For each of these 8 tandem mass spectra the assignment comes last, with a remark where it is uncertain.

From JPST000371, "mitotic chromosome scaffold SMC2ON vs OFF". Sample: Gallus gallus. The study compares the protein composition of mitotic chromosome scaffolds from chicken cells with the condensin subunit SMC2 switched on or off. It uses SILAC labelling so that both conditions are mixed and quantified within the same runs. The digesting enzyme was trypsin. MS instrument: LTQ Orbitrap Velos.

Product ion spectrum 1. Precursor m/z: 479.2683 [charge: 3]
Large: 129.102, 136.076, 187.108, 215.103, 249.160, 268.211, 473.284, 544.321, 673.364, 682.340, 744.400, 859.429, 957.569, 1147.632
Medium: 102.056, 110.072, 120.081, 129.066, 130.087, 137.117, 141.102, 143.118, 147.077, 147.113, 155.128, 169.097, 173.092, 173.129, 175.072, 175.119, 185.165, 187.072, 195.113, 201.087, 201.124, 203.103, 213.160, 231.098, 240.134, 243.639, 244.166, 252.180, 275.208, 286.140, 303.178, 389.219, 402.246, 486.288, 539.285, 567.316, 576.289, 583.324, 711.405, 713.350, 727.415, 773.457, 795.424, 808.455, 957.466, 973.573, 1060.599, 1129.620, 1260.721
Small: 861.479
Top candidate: SSLSSLSGTDKKPK via the M+1 peak (confidence 0.75)
Assignments: y1-H2O = 129.102; y11 = 1147.632; a2 = 147.077; y10 = 1060.599; y1 = 147.113; y2 = 244.166; b2 = 175.072; y12 = 1260.721; y1-NH3 = 130.087; y7 = 773.457; y9 = 973.573; y11-H2O = 1129.620

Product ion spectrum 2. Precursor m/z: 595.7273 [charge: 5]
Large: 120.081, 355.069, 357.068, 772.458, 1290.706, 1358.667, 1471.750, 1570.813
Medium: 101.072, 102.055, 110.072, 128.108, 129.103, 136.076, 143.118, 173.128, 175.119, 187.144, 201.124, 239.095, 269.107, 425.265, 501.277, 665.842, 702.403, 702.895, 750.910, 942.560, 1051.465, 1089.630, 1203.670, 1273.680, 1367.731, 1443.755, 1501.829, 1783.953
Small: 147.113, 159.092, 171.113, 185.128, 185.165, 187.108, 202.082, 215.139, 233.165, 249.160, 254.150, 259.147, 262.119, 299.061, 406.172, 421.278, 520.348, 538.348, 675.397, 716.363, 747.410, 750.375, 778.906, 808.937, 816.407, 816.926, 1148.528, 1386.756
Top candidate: MHEQQFLHPPLLVLSNFGLPHIHLR via the M+1 peak (confidence 0.99)
Share of listed intensity explained: 67%
Order taken from the database: M1-H2, E3-H8, P10-L11, G18-L19, H23-L24
Assignments: y6 = 772.458; b12 = 1471.750; b13 = 1570.813; b11 = 1358.667; Imm-F = 120.081; y11 = 1290.706; y9 = 1089.630; y10 = 1203.670; y8 = 942.560; y12²⁺ = 702.403; b2 = 269.107; b8 = 1051.465; int. GL-CO = 143.118; Imm-H = 110.072; y1 = 175.119; int. LS = 201.124; y3 = 425.265; Imm-Q = 101.072; a12 = 1443.755; Imm-E = 102.055; int. LS-CO = 173.128; y11-NH3 = 1273.680; int. GL = 171.113; int. SN = 202.082; int. PPLL = 421.278; y5 = 675.397; y4 = 538.348; y12-NH3 = 1386.756; int. PPLLV = 520.348; b9 = 1148.528; int. NF = 262.119; int. SNFG = 406.172

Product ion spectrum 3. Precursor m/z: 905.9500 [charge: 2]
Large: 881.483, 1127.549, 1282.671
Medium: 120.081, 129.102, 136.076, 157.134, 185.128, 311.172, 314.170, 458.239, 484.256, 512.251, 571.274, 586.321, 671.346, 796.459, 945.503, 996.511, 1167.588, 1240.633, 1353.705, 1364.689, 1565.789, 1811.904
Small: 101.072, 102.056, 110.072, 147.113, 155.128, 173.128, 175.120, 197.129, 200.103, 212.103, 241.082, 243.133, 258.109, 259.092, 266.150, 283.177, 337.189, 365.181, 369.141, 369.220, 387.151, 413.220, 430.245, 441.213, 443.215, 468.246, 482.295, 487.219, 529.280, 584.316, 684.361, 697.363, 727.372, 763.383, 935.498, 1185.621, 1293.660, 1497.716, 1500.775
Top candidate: ALEEQLMDPLSSQDVK[Label:13C(6)15N(2)] (confidence 0.99)
Share of listed intensity explained: 35%
Order taken from the database: A1-L2, P9-L10, S12-Q13, D14-V15
Assignments: y8 = 881.483; y10 = 1127.549; y9 = 996.511; y11 = 1240.633; b2 = 185.128; a2 = 157.134; y6 = 671.346; b5 = 571.274; b3 = 314.170; int. EEQ-H2O = 369.141; b6 = 684.361; Imm-Q = 101.072; b4 = 443.215; int. EEQ = 387.151; y5 = 584.316; Imm-E = 102.056; y3 = 369.220; y1 = 155.128

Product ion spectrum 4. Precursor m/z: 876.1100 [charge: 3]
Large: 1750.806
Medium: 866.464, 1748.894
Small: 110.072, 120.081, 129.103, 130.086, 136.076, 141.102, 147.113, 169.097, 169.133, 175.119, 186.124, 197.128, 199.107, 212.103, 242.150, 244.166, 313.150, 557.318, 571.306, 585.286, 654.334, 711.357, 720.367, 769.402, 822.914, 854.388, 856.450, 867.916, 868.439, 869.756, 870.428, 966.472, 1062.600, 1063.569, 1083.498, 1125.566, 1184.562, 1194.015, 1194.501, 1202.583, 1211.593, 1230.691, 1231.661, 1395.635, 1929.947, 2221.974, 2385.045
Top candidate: TPTPSTPGDTQPNTPAPVPPPEEGIK via the M+1 peak (confidence 0.90)
Share of listed intensity explained: 26%
Order taken from the database: T1-P2, T3-T6, P7-D9, T10-Q11, P12-T14, P15-A16, P17-V18, P20-I25
Assignments: y8 = 866.464; b11 = 1083.498; y1-H2O = 129.103; y10 = 1062.600; int. PNT = 313.150; b9 = 854.388; y12 = 1230.691; y7 = 769.402; b14 = 1395.635; y1 = 147.113; prec-H2O³⁺ = 869.756; b6 = 585.286; y1-NH3 = 130.086; b2 = 199.107

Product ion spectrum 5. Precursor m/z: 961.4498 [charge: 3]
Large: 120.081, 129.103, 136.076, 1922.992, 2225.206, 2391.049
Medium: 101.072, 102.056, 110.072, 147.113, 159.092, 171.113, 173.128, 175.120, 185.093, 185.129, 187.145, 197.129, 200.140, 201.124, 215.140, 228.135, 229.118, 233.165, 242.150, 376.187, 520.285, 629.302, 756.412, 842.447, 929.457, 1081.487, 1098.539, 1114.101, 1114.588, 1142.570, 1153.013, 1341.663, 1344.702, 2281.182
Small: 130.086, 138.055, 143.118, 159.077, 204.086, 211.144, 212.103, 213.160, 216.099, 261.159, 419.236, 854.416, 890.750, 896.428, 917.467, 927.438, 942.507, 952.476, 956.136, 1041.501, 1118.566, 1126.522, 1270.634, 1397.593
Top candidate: LDFLSGSSDAYDFNFEESVHVTPFR via the M+3 peak (confidence 0.85)
Share of listed intensity explained: 36%
Order taken from the database: L1-D2, S5-E17, S18-V19, H20-V21, P23-F24
Assignments: Imm-F = 120.081; Imm-Y = 136.076; y21 = 2391.049; b3 = 376.187; y1 = 175.120; Imm-H = 110.072; b2 = 229.118; y4 = 520.285; Imm-E = 102.056; a2 = 201.124; y6 = 756.412; y3 = 419.236; y8 = 942.507

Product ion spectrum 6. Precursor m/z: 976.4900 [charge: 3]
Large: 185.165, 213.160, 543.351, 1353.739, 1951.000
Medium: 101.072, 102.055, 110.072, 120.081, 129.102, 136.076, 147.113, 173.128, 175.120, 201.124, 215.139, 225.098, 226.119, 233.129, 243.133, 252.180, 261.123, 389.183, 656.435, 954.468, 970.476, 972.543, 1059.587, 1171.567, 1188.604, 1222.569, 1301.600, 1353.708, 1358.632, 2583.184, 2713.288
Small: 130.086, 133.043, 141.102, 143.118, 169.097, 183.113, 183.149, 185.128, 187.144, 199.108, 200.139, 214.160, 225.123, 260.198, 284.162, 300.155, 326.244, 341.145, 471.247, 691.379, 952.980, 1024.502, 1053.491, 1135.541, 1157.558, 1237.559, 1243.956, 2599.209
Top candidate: VLLEEEYFKENQNTESGC[Carbamidomethyl]VLPSVIK via the M+2 peak (confidence 0.85)
Share of listed intensity explained: 42%
Order taken from the database: V1-L2, E6-E15, S16-V19, P21-V23
Assignments: y5 = 543.351; a2 = 185.165; b2 = 213.160; Imm-F = 120.081; y1-H2O = 129.102; y10 = 1059.587; Imm-Y = 136.076; Imm-Q = 101.072; y20²⁺ = 1171.567; y23 = 2713.288; y1 = 147.113; y4-NH3²⁺ = 215.139; Imm-E = 102.055; y22-NH3 = 2583.184; y6 = 656.435; y1-NH3 = 130.086; b3 = 326.244; int. PSV = 284.162; Imm-C(cam) = 133.043; y2 = 260.198

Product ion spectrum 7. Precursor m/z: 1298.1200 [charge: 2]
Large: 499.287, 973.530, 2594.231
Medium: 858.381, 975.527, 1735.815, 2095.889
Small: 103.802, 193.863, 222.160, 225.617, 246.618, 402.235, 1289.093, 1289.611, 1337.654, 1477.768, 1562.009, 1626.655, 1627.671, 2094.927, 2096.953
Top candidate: GKAEGEQSAPEESGPGDGGLLQPPSAK via the M+2 peak (confidence 0.55)
Assignments: y5 = 499.287; b9 = 858.381; b22 = 2094.927; y4 = 402.235

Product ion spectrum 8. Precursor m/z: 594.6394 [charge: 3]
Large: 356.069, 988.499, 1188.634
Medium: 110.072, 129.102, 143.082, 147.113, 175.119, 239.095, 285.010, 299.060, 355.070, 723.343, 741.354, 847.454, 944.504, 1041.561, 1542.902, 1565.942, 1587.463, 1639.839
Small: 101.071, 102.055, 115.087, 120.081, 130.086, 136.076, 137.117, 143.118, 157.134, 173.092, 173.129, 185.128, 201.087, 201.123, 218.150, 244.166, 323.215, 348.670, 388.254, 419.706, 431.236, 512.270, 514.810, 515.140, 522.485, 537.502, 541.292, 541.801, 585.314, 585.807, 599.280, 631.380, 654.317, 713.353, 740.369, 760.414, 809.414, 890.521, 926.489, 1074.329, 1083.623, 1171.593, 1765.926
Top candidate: AAPREESPPSEATAAVAK (confidence 0.75)
Assignments: b7 = 741.354; y11 = 1041.561; y1-H2O = 129.102; y10 = 944.504; y16 = 1639.839; y1 = 147.113; b7-H2O = 723.343; y9 = 847.454; b2 = 143.082; a2 = 115.087; Imm-E = 102.055; y7 = 631.380; b6 = 654.317; a7 = 713.353; b8²⁺ = 419.706; int. PREES = 599.280; y10-H2O = 926.489; y1-NH3 = 130.086; y2-NH3 = 201.123; y2 = 218.150; y8 = 760.414; y11-H2O²⁺ = 512.270; y4 = 388.254